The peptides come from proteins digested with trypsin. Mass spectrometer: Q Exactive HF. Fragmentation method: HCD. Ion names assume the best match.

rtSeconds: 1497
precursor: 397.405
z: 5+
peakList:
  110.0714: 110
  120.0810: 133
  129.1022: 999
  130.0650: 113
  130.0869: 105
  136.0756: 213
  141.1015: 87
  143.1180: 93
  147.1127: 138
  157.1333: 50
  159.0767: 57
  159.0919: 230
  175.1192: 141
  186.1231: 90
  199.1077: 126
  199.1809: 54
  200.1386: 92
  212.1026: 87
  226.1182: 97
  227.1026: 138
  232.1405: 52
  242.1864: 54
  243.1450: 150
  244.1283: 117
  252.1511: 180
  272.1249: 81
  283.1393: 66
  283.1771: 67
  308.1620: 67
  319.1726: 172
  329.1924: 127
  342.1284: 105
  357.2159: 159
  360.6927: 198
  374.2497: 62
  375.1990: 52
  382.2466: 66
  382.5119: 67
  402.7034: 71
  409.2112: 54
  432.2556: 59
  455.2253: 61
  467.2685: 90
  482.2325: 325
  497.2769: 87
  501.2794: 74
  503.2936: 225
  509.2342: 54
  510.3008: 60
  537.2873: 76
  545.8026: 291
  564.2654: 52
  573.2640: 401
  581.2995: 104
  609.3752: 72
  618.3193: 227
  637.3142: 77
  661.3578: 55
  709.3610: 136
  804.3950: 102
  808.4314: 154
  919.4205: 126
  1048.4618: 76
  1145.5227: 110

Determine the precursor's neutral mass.
Taking the proton mass 1.00728 off the m/z and then multiplying by 5 gives 1981.989 Da.

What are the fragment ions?
y1 +K: 147.1127
y3 +RA: 374.2497
y4 +E: 503.2936
y4++: 252.1511
y5 +D: 618.3193
y6 +W: 804.3950
y6++: 402.7034
y7 +D: 919.4205
y8 +E: 1048.4618
y9 +P: 1145.5227
y9++: 573.2640
y9+++: 382.5119
y10++ +K: 637.3142
b2 +IK: 242.1864
b3 +D: 357.2159
y1-H2O: 129.1022
y1-NH3: 130.0869
y2-H2O: 200.1386
y4-H2O++: 243.1450
b11-H2O++: 581.2995
internal PNA: 283.1393
internal PED: 342.1284
internal KDPN: 455.2253
Imm-W: 159.0919

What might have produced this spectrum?
  IKDPNAAKPEDWDERAK, confident, 99%

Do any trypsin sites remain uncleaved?
n = 2; after K2 and R15.

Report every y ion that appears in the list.
y1, y3, y4, y5, y6, y7, y8, y9 and y10.

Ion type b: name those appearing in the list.
b2 and b3.

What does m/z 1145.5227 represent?
It is y9 at m/z 1145.5227: the last 9 residues (PEDWDERAK), charge 1+.